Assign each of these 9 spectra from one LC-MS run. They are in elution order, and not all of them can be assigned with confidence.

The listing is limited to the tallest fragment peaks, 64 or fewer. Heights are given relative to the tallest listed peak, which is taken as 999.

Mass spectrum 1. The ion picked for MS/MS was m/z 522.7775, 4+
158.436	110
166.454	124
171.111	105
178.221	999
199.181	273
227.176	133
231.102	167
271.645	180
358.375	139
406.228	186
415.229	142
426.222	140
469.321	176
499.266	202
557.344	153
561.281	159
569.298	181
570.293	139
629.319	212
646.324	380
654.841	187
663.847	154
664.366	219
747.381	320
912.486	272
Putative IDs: {"LLK[GG]GAEHITTYTFNTHK": "90%"}
What each peak is:
499.266 y4
646.324 y5
747.381 y6
227.176 b2
469.321 b3
199.181 a2

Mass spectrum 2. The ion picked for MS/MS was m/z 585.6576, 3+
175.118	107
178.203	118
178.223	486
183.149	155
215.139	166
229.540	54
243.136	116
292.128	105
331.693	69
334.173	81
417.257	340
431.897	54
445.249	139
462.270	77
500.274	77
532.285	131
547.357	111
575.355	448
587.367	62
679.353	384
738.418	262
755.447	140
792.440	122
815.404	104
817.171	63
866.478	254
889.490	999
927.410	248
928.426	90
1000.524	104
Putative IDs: {"KYAVLYQPLFDK[GG]R": "99%"}
What each peak is:
175.118 y1
417.257 y2
532.285 y3
679.353 y4
792.440 y5
889.490 y6
445.249 y6 2+
462.270 b4
575.355 b5
738.418 b6
866.478 b7
1000.524 y7-NH3
500.274 y7-H2O 2+
547.357 a5
292.128 int YQ

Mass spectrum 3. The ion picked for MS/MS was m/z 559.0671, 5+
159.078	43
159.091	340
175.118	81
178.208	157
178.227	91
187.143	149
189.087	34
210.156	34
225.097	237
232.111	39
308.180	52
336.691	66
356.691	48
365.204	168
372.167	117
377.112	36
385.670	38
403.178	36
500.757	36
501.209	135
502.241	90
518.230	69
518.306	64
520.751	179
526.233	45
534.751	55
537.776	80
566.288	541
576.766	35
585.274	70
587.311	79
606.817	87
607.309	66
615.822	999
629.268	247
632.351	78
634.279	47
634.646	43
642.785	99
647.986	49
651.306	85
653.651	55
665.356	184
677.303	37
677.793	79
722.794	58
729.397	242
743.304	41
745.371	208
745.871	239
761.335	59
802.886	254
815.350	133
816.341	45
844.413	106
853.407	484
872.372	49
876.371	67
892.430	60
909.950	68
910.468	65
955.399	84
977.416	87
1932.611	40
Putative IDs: {"SHFEQWGTLTDC[Carbamidomethyl]VVMRDPNTK[GG]R": "99%"}
What each peak is:
175.118 y1
518.306 y3
632.351 y4
729.397 y5
365.204 y5 2+
566.288 y8 2+
615.822 y9 2+
665.356 y10 2+
745.371 y11 2+
802.886 y12 2+
853.407 y13 2+
909.950 y14 2+
225.097 b2
372.167 b3
501.209 b4
629.268 b5
815.350 b6
872.372 b7
356.691 y5-NH3 2+
606.817 y9-H2O 2+
607.309 y9-NH3 2+
955.399 b8-H2O
534.751 b9-H2O 2+
585.274 b10-H2O 2+
642.785 b11-H2O 2+
722.794 b12-H2O 2+
159.078 int GT
377.112 int TDC[Carbamidomethyl]
403.178 int MRD
502.241 int VMRD
159.091 imm W
745.871 y11 2+ iso1

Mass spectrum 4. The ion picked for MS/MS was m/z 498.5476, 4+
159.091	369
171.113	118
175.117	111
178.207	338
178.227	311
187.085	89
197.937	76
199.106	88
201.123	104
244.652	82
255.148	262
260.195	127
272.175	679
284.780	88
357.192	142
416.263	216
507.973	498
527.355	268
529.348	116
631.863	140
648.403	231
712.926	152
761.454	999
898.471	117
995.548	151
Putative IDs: {"GLWIPEGEK[GG]VKIPVAIK": "50%", "GLWIPEGEKVK[GG]IPVAIK": "40%"}
Same sequence; the site is what is uncertain.
What each peak is (top candidate):
260.195 y2
527.355 y5
648.403 y11 2+
712.926 y12 2+
761.454 y13 2+
507.973 y13 3+
171.113 b2
357.192 b3
159.091 imm W

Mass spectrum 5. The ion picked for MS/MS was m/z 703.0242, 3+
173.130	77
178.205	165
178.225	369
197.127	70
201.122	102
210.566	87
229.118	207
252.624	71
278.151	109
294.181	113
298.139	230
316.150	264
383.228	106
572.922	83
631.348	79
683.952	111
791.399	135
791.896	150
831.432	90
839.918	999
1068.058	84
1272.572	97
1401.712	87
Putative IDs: {"LDSLPPVIK[GG]FC[Carbamidomethyl]TSAADMK": "85%"}
What each peak is:
278.151 y2
1272.572 y10
791.399 y13 2+
839.918 y14 2+
229.118 b2
316.150 b3
298.139 b3-H2O
201.122 a2
197.127 int PV
294.181 int PPV
791.896 y13 2+ iso1

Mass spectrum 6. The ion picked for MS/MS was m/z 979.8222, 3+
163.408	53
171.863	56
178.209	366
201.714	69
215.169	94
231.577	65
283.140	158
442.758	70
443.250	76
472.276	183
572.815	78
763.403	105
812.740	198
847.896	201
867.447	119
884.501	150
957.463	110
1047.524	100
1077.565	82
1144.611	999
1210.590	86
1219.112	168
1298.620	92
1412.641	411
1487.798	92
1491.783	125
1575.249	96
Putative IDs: {"RGPFELEAFYSDPQGVPYPEAK[GG]IGR": "90%"}
What each peak is:
884.501 y7
442.758 y7 2+
1144.611 y9
572.815 y9 2+
763.403 y13 2+
1047.524 b9
1210.590 b10
1412.641 b12
847.896 b15 2+
283.140 int PQG

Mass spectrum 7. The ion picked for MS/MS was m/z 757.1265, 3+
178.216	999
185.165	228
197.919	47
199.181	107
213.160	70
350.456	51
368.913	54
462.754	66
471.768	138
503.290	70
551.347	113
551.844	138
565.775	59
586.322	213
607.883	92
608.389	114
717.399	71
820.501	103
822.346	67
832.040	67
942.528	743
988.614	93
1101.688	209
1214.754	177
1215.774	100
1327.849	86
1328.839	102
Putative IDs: {"LLK[GG]THLPLALLPQTLLDQK": "90%"}
What each peak is:
503.290 y4
942.528 y8
471.768 y8 2+
820.501 b6
1101.688 b9
551.347 b9 2+
1214.754 b10
607.883 b10 2+
1327.849 b11
462.754 y8-H2O 2+
199.181 a2
551.844 b9 2+ iso1
608.389 b10 2+ iso1

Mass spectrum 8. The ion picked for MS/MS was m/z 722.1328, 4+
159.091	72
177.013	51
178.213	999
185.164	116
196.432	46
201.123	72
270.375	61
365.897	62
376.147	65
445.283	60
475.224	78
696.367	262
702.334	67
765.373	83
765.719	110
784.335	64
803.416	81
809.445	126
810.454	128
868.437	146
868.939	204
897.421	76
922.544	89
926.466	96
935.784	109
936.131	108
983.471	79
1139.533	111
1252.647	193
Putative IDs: {"DIKPQNLLLDPDTAVLK[GG]LC[Carbamidomethyl]DFGSAK": "90%"}
What each peak is:
784.335 y7
897.421 y8
1139.533 y9
1252.647 y10
868.437 y15 2+
696.367 b6
809.445 b7
922.544 b8
201.123 a2
810.454 b7 iso1
868.939 y15 2+ iso1

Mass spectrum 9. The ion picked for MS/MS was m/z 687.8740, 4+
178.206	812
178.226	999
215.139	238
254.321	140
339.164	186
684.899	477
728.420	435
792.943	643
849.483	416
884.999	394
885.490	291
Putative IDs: {"ELNYFAK[GG]ALESPERPFLAILGGAK": "60%"}
What each peak is:
684.899 y13 2+
728.420 y14 2+
792.943 y15 2+
849.483 y16 2+
884.999 y17 2+
339.164 b3-H2O
215.139 a2

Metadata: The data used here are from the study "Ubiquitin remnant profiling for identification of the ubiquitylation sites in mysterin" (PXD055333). The sample derives from Homo sapiens. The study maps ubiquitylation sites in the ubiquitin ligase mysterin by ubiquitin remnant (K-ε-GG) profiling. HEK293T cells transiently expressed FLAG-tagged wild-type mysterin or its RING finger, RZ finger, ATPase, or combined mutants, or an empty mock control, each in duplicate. Conditions of this sample: strain: HEK293T; material: cells; genotype: mysterin ATPase mutant (K2426A/K2775A) overexpression; extract: K-ε-GG ubiquitin remnant peptide enrichment. Protease used: trypsin. Run on Orbitrap Fusion Lumos, fragmented with HCD.